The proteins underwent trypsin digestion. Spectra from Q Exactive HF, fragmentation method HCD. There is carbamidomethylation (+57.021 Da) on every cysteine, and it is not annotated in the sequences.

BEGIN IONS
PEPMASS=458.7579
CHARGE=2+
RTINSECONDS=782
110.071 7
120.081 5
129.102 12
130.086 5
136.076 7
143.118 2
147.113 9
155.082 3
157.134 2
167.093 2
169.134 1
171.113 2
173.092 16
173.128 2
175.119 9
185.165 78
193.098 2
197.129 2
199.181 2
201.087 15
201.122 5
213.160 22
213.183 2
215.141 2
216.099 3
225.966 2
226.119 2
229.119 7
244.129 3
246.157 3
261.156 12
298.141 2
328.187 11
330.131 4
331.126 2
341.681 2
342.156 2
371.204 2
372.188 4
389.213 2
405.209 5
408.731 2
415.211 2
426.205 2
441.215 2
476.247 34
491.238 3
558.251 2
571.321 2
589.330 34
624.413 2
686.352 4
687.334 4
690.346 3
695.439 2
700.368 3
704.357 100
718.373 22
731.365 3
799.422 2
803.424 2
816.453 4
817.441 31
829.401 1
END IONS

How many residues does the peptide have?
It contains 8 residues.

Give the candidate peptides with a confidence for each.
VLDLSQNK (prob. 99%)

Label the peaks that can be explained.
129.10 = y1-H2O+ | 130.09 = y1-NH3+ | 147.11 = y1+ | 173.13 = int LS-CO | 185.17 = a2+ | 201.12 = int LS | 213.16 = b2+ | 216.10 = int SQ | 229.12 = int LD | 244.13 = y2-NH3+ | 261.16 = y2+ | 328.19 = b3+ | 371.20 = y3-H2O+ | 372.19 = y3-NH3+ | 389.21 = y3+ | 476.25 = y4+ | 571.32 = y5-H2O+ | 589.33 = y5+ | 686.35 = y6-H2O+ | 687.33 = y6-NH3+ | 704.36 = y6+ | 817.44 = y7+

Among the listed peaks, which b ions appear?
b2 and b3.

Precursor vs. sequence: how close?
m/z (calc) = 458.7585; error = -1.4 ppm.

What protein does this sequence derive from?
B3/B4 tRNA-binding domain-containing protein (F2P81_012078, A0A6A4SNM4), residues 191 to 198 (other genes whose proteins hold it: 5).